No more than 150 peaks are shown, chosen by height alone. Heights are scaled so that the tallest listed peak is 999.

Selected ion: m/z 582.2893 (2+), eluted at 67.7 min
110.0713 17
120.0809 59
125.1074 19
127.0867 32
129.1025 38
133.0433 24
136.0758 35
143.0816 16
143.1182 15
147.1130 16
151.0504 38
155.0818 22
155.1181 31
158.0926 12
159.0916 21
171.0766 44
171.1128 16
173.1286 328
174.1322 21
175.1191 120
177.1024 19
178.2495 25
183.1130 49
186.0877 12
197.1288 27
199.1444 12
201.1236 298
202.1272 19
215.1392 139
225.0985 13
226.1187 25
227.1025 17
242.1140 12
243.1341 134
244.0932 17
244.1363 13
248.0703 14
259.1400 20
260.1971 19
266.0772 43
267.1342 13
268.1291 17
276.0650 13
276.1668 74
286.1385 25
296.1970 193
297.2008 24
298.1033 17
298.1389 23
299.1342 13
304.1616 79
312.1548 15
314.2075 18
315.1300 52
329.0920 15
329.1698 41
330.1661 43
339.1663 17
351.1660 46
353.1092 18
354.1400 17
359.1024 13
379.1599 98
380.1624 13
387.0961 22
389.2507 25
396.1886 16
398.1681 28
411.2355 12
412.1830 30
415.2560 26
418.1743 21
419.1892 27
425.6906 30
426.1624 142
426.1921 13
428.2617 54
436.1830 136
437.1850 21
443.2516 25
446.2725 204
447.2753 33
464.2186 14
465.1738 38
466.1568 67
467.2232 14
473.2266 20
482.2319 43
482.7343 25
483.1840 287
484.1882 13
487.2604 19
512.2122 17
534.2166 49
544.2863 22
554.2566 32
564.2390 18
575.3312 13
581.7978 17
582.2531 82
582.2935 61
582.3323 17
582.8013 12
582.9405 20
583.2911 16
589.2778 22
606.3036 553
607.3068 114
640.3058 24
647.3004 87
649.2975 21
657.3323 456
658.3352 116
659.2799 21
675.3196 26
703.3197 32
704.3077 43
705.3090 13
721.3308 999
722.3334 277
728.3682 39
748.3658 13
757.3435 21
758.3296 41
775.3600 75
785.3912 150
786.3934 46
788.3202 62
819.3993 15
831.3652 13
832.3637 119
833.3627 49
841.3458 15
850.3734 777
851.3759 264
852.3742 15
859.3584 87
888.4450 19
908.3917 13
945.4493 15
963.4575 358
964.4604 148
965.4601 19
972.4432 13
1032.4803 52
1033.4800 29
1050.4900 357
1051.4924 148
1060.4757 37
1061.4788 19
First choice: LSLEN(deam)C(cam)GLTR - high, 99%
Formula: C47H82N14O18S | Monoisotopic mass: 1162.5652 Da | Mass error: -1.0 ppm | Matched intensity: 64% | Source protein: Inter-alpha-trypsin inhibitor heavy chain H5 (ITIH5, Q86UX2) | Stretches of unproven order: none
What each peak is:
133.0433,immonium C(cam)
143.1182,int GL-CO
158.0926,y1-NH3
171.1128,int GL
173.1286,a2
174.1322,a2 13C
175.1191,y1
183.1130,b2-H2O
197.1288,int LT-H2O
201.1236,b2
202.1272,b2 13C
215.1392,int LT
243.1341,int LE
244.1363,int LE 13C
248.0703,int N(deam)C(cam)-CO
259.1400,y2-NH3
276.0650,int N(deam)C(cam)
276.1668,y2
296.1970,b3-H2O
297.2008,b3-H2O 13C
312.1548,int SLE-H2O
314.2075,b3
330.1661,int SLE
389.2507,y3
415.2560,a4
425.6906,y7++
426.1921,y7++ 13C
428.2617,y4-H2O
443.2516,b4
446.2725,y4
447.2753,y4 13C
473.2266,y8-H2O++
482.2319,y8++
482.7343,y8++ 13C
582.2935,parent++
589.2778,y5-NH3
606.3036,y5
607.3068,y5 13C
703.3197,y6-H2O
704.3077,y6-NH3
705.3090,y6-NH3 13C
721.3308,y6
722.3334,y6 13C
832.3637,y7-H2O
833.3627,y7-H2O 13C
850.3734,y7
851.3759,y7 13C
852.3742,y7 13C2
945.4493,y8-H2O
963.4575,y8
964.4604,y8 13C
965.4601,y8 13C2
972.4432,b9-NH3
1032.4803,y9-H2O
1033.4800,y9-H2O 13C
1050.4900,y9
1051.4924,y9 13C

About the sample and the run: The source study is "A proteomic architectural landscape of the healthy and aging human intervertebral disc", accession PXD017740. This one is from Homo sapiens. Sample conditions: material: intervertebral disc; extract: 4M guanidine hydrochloride extract, tryptic peptides; fraction: high pH reversed-phase fraction 2. For digestion, trypsin was used. Acquired on Orbitrap Fusion Lumos with HCD.